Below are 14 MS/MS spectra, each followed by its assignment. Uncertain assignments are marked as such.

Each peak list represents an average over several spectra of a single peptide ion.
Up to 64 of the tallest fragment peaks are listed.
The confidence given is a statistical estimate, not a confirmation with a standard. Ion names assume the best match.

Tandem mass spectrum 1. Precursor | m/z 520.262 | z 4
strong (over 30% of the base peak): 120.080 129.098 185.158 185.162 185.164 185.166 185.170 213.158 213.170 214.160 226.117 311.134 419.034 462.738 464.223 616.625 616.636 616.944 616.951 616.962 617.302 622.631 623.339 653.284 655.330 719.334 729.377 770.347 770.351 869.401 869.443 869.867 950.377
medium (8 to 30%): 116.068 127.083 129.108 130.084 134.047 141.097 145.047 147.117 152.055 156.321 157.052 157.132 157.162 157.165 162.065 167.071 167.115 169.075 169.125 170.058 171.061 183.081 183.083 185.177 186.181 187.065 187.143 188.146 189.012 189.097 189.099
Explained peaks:
- y1+, 147.117
- y4+, 464.223
- y15++, 869.401
- y16+++, 622.631
- b2+, 213.158
- b6+, 655.330
- b7+, 770.351
- y1-H2O+, 129.098
- y1-NH3+, 130.084
- a2+, 185.164
Leading candidate: VLQAQDDLVNKM(+15.99)KDDAMK
Est. probability: 0.65
Runners-up: VLQAQDDLVNKMKDDAM(+15.99)K, probability 0.25
Same sequence; the site is what is uncertain.

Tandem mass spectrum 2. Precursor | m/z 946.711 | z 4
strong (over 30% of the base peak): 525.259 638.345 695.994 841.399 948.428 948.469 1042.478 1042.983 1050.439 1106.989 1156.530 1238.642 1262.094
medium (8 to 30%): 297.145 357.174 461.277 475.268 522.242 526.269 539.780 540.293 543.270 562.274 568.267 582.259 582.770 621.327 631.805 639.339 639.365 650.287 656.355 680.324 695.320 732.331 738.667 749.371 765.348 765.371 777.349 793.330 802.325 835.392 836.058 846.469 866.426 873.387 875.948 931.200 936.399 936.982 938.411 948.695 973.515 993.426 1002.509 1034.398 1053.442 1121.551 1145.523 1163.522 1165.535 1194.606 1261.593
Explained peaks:
- y9+, 936.399
- y10++, 525.259
- y11++, 582.770
- y17+++, 582.259
- y20++, 1042.478
- y20+++, 695.320
- y21++, 1106.989
- y22++, 1156.530
- y24++, 1261.593
- y24+++, 841.399
- b4+, 461.277
- b6+, 749.371
- b8+, 993.426
- b9+, 1050.439
- b10+, 1163.522
- b6-NH3+, 732.331
- b10-H2O+, 1145.523
Leading candidate: YALIC(+57.02)QEN(+0.98)GLVPIVEPEILTDGGHDIGTC(+57.02)AAATER
Est. probability: 0.85
Runners-up: something unlisted, probability 0.15
Calculated mass: 3782.8131 Da

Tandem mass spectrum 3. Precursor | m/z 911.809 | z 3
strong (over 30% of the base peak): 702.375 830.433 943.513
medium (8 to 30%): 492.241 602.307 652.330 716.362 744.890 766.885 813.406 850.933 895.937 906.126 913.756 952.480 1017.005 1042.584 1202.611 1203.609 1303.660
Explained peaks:
- y4+, 492.241
- y6+, 702.375
- y7+, 830.433
- y8+, 943.513
- y9+, 1042.584
- y10+, 1202.611
- y11+, 1303.660
- y11++, 652.330
- b18++, 895.937
- b19++, 952.480
- y7-NH3+, 813.406
- parent-NH3+++, 906.126
- y10+ iso1, 1203.609
Leading candidate: TVKPFVNGGASGMLATC(+57.02)VIQPIDMVK
Est. probability: 0.90
Calculated mass: 2732.4064 Da

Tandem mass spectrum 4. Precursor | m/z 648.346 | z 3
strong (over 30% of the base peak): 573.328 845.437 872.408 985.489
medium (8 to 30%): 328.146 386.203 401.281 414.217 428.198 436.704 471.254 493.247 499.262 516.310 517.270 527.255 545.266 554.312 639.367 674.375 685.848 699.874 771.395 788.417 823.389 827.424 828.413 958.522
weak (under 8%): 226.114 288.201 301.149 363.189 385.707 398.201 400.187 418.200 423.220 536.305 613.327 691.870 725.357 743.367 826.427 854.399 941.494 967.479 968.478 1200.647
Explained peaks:
- y2+, 288.201
- y3+, 401.281
- y4+, 516.310
- y5+, 573.328
- y6+, 674.375
- y7+, 788.417
- y8+, 845.437
- y8++, 423.220
- y9+, 958.522
- y10++, 536.305
- y11+, 1200.647
- y13++, 699.874
- b4+, 301.149
- b5+, 398.201
- b6+, 545.266
- b8+, 743.367
- b9+, 872.408
- b10+, 985.489
- y7-NH3+, 771.395
- y7-H2O++, 385.707
- y7-NH3++, 386.203
- y8-H2O+, 827.424
- y8-NH3+, 828.413
- y8-H2O++, 414.217
- y9-NH3+, 941.494
- y9-NH3++, 471.254
- b3-H2O+, 226.114
- b6-H2O+, 527.255
- b8-H2O+, 725.357
- b9-H2O+, 854.399
- b10-H2O+, 967.479
- a6+, 517.270
- int. PTE, 328.146
- int. PTELL, 554.312
- b10-H2O+ iso1, 968.478
Leading candidate: VGSGPFPTELLGNTGDLLR
Est. probability: 0.99
Calculated mass: 1942.0160 Da

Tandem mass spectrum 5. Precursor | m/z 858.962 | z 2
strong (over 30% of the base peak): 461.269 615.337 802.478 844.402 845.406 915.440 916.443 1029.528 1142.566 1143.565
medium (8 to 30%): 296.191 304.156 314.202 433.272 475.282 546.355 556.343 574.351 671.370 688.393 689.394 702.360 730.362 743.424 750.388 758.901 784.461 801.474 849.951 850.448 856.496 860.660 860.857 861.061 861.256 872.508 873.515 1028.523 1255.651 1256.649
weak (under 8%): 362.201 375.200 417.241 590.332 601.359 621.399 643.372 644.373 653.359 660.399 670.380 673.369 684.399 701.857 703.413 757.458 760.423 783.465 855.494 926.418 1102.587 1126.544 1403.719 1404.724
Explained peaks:
- y2+, 304.156
- y3+, 417.241
- y5+, 615.337
- y6+, 730.362
- y7+, 845.406
- y8+, 916.443
- y9+, 1029.528
- y10+, 1143.565
- y11+, 1256.649
- y12+, 1403.719
- y12++, 702.360
- y13++, 758.901
- b3+, 314.202
- b4+, 461.269
- b5+, 574.351
- b6+, 688.393
- b7+, 801.474
- b8+, 872.508
- b10+, 1102.587
- y10-NH3+, 1126.544
- y13-NH3++, 750.388
- b3-H2O+, 296.191
- b5-H2O+, 556.343
- b6-H2O+, 670.380
- b6-NH3+, 671.370
- b7-H2O+, 783.465
- b7-NH3+, 784.461
- b8-NH3+, 855.494
- a4+, 433.272
- a5+, 546.355
- a6+, 660.399
- parent-H2O++, 849.951
- parent-NH3++, 850.448
- int. TLF, 362.201
- int. FLN, 375.200
- int. TLFL, 475.282
- y12+ iso1, 1404.724
Leading candidate: VTLFLNLAN(+0.98)DPTIER
Est. probability: 0.98
Calculated mass: 1715.9094 Da

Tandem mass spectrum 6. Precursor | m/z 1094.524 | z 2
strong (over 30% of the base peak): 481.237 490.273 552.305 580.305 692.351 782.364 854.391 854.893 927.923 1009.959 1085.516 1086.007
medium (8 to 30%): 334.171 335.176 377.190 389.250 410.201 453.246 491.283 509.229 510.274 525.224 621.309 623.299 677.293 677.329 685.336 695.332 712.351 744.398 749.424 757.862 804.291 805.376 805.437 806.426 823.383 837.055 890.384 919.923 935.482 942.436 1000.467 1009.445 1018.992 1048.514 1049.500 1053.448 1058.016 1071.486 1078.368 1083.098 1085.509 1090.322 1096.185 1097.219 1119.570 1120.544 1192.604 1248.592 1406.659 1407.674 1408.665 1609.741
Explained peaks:
- y3+, 377.190
- y4+, 490.273
- y5+, 621.309
- y6+, 692.351
- y7+, 805.437
- y9+, 1048.514
- y10+, 1119.570
- y11+, 1248.592
- y13+, 1406.659
- y16++, 854.391
- y17++, 927.923
- y18++, 1009.445
- b3+, 334.171
- b4+, 481.237
- b5+, 580.305
- b6+, 695.332
- b7+, 782.364
- y18-H2O++, 1000.467
- b6-H2O+, 677.329
- a4+, 453.246
- a5+, 552.305
- parent-H2O++, 1085.516
- parent-NH3++, 1086.007
- int. YFV, 410.201
- int. YFVN(+0.98), 525.224
- y4+ iso1, 491.283
- y16++ iso1, 854.893
- y13+ iso1, 1407.674
- y13+ iso2, 1408.665
Leading candidate: VAYFVN(+0.98)SGTEANELAMLMAR
Est. probability: 0.99
Calculated mass: 2187.0340 Da

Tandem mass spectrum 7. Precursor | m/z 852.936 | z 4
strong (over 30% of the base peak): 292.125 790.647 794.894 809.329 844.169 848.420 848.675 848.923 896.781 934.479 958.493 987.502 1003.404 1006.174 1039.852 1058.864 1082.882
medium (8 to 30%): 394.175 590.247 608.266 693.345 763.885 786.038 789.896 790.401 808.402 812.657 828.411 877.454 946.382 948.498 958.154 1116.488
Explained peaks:
- y7+, 809.329
- y8+, 946.382
- y9+, 1003.404
- y10+, 1116.488
- y14++, 763.885
- y16++, 877.454
- y24+++, 896.781
- y25+++, 934.479
- y26+++, 958.154
- y28+++, 1006.174
- y29+++, 1039.852
- y30+++, 1058.864
- b3+, 292.125
- b7+, 608.266
- b7-H2O+, 590.247
- parent-H2O++++, 848.420
- parent-NH3++++, 848.675
- parent-NH3++++ iso1, 848.923
- y26+++ iso1, 958.493
Leading candidate: YAGTGSAIEYAVC(+57.02)ALKVQVIVVIGHSC(+57.02)C(+57.02)GGIR
Est. probability: 0.90
Calculated mass: 3407.7152 Da

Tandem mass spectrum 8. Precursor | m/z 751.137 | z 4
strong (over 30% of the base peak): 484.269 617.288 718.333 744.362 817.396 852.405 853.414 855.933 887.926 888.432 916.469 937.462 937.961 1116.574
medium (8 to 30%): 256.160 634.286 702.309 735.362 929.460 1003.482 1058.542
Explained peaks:
- y6+, 617.288
- y7+, 718.333
- y8+, 817.396
- y9+, 916.469
- y17++, 852.405
- y18++, 887.926
- y19++, 937.462
- b3+, 256.160
- b5+, 484.269
- y18-CH4SO++, 855.933
- y18++ iso1, 888.432
- y19++ iso1, 937.961
Leading candidate: VVGIDLGTTNSAVAAM(+15.99)EGGKPTVVTNAEGAR
Est. probability: 0.90
Calculated mass: 3000.5186 Da

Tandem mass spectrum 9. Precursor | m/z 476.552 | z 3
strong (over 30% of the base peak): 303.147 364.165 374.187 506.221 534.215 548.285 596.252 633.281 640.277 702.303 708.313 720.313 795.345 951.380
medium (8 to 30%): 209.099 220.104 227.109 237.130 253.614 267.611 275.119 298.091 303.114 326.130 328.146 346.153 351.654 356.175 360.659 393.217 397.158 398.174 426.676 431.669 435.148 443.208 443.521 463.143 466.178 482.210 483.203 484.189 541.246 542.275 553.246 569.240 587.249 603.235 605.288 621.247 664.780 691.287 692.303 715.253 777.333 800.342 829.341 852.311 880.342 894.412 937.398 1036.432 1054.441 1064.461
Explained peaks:
- y2+, 227.109
- y3+, 364.165
- y5+, 548.285
- y6+, 708.313
- y7+, 795.345
- y7++, 398.174
- y8+, 894.412
- y9+, 1054.441
- y10++, 596.252
- y11++, 664.780
- y11+++, 443.521
- b2+, 237.130
- b3+, 374.187
- b4+, 534.215
- b4++, 267.611
- b5+, 633.281
- b6+, 720.313
- b6++, 360.659
- b7+, 880.342
- b8+, 951.380
- b9+, 1064.461
- y2-H2O+, 209.099
- y3-H2O+, 346.153
- y7-H2O+, 777.333
- y9-H2O+, 1036.432
- y10-H2O++, 587.249
- b3-H2O+, 356.175
- b6-H2O+, 702.303
- b6-H2O++, 351.654
- b7-H2O++, 431.669
- a4+, 506.221
- a5+, 605.288
- int. HH, 275.119
- int. HC(+57.02), 298.091
- int. AIHA, 393.217
- int. HC(+57.02)V, 397.158
- int. HHC(+57.02), 435.148
- int. C(+57.02)AIH, 482.210
- int. HC(+57.02)VS, 484.189
Leading candidate: VHHC(+57.02)VSC(+57.02)AIHAH
Est. probability: 0.99
Calculated mass: 1426.6347 Da

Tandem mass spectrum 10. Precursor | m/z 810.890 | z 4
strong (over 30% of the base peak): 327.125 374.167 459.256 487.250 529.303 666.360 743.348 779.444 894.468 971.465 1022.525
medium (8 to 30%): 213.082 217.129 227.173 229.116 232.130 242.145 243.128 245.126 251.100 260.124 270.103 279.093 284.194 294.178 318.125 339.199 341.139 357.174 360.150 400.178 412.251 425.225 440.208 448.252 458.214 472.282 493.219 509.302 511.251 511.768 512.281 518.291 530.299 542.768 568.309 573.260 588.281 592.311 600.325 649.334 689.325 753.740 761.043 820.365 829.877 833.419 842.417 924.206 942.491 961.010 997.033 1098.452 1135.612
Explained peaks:
- y2+, 294.178
- y4+, 588.281
- y5+, 689.325
- y6+, 820.365
- y8+, 1098.452
- b3+, 284.194
- b4+, 412.251
- b7+, 743.348
- b8+, 842.417
- b9+, 971.465
Leading candidate: VALQSEDVELVAVN(+0.98)DPFITTDYMTYMFK
Est. probability: 0.90
Calculated mass: 3239.5294 Da

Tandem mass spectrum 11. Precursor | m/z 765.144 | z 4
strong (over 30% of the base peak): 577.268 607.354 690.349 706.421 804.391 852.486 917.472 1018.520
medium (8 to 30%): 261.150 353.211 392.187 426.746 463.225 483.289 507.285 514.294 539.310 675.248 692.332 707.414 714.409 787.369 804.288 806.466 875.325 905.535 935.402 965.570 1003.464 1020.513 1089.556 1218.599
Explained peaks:
- y2+, 261.150
- y3+, 392.187
- y4+, 463.225
- y5+, 577.268
- y6+, 690.349
- y7+, 804.391
- y8+, 917.472
- y9+, 1018.520
- y10+, 1089.556
- y11+, 1218.599
- y19++, 1003.464
- b6+, 539.310
- b9+, 806.466
- b10+, 905.535
- y7-NH3+, 787.369
- int. PAAVPA, 507.285
- int. PAVVF, 514.294
Leading candidate: TVPAAVPAVVFLSGGQSEEEATLNLNAMNK
Est. probability: 0.99
Calculated mass: 3056.5489 Da

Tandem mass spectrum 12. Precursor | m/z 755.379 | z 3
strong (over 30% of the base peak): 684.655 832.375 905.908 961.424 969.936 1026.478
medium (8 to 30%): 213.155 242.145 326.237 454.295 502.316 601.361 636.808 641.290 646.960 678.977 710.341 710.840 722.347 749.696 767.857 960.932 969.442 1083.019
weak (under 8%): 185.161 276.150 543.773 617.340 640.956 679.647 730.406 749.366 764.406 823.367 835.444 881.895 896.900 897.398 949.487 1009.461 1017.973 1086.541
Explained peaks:
- y2+, 276.150
- y4+, 502.316
- y5+, 617.340
- y6+, 764.406
- y7+, 835.444
- y8+, 949.487
- y9+, 1086.541
- y9++, 543.773
- y11++, 636.808
- y12++, 710.341
- y13++, 767.857
- y14++, 832.375
- y15++, 905.908
- y16++, 969.936
- y16+++, 646.960
- y17++, 1026.478
- y17+++, 684.655
- y18++, 1083.019
- y18+++, 722.347
- b2+, 213.155
- b3+, 326.237
- b4+, 454.295
- b5+, 601.361
- b6+, 730.406
- b15++, 881.895
- y14-H2O++, 823.367
- y15-H2O++, 896.900
- y15-NH3++, 897.398
- y16-H2O++, 960.932
- y16-NH3++, 961.424
- y17-NH3++, 1017.973
- a2+, 185.161
- parent-H2O+++, 749.366
- parent-NH3+++, 749.696
- int. IQ, 242.145
- y12++ iso1, 710.840
Leading candidate: VLIQFEDFAN(+0.98)HNAFDLLEK
Est. probability: 0.99
Calculated mass: 2263.1161 Da

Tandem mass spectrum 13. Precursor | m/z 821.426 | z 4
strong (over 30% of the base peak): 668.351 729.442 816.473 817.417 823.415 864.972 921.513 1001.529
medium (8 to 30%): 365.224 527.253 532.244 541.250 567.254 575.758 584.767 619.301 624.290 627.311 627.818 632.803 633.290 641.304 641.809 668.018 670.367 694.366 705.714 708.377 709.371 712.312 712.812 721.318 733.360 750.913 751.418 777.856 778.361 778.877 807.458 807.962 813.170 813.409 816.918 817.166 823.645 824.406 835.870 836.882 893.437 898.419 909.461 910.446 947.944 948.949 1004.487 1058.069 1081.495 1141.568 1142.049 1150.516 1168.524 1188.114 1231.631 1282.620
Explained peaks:
- y7+, 729.442
- y7++, 365.224
- y8+, 816.473
- y12++, 694.366
- y13++, 750.913
- y14++, 807.458
- y15++, 864.972
- y16++, 921.513
- y17++, 1001.529
- y17+++, 668.018
- y18++, 1058.069
- y18+++, 705.714
- b6+, 708.377
- b10+, 1081.495
- b10++, 541.250
- b11+, 1168.524
- b11++, 584.767
- b12++, 641.304
- b13++, 721.318
- b14++, 777.856
- b10-H2O++, 532.244
- b11-H2O+, 1150.516
- b11-H2O++, 575.758
- b12-NH3++, 632.803
- b13-H2O++, 712.312
- b13-NH3++, 712.812
- parent-H2O++++, 816.918
- parent-NH3++++, 817.166
- y17+++ iso1, 668.351
- y13++ iso1, 751.418
- b14++ iso1, 778.361
- parent-NH3++++ iso1, 817.417
Leading candidate: VFHPNIN(+0.98)SNGSIC(+57.02)LDILKEQWSPALTISK
Est. probability: 0.50
Runners-up: VFHPNINSN(+0.98)GSIC(+57.02)LDILKEQWSPALTISK, probability 0.25; VFHPN(+0.98)INSNGSIC(+57.02)LDILKEQWSPALTISK, probability 0.15
Same sequence; the site is what is uncertain.

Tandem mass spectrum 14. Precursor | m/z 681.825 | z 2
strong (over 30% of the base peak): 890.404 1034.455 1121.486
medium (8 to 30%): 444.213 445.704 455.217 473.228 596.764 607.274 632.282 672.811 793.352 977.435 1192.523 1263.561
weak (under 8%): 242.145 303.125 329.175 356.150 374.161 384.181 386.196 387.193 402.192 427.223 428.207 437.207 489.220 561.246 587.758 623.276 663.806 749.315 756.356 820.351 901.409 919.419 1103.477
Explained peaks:
- y3+, 387.193
- y4+, 444.213
- y5+, 607.274
- y6+, 793.352
- y7+, 890.404
- y7++, 445.704
- y8+, 977.435
- y8++, 489.220
- y9+, 1034.455
- y10+, 1121.486
- y10++, 561.246
- y11+, 1192.523
- y11++, 596.764
- y12+, 1263.561
- y12++, 632.282
- b3+, 242.145
- b4+, 329.175
- b5+, 386.196
- b6+, 473.228
- b8+, 756.356
- b9+, 919.419
- y10-H2O+, 1103.477
- y11-H2O++, 587.758
- y12-H2O++, 623.276
- b6-H2O+, 455.217
- b9-H2O+, 901.409
- parent-H2O++, 672.811
- int. ASGS, 303.125
Leading candidate: VAASGSPWYGPDR
Est. probability: 0.99
Calculated mass: 1361.6364 Da

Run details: Source species: Zea mays. Dissociation method: CID.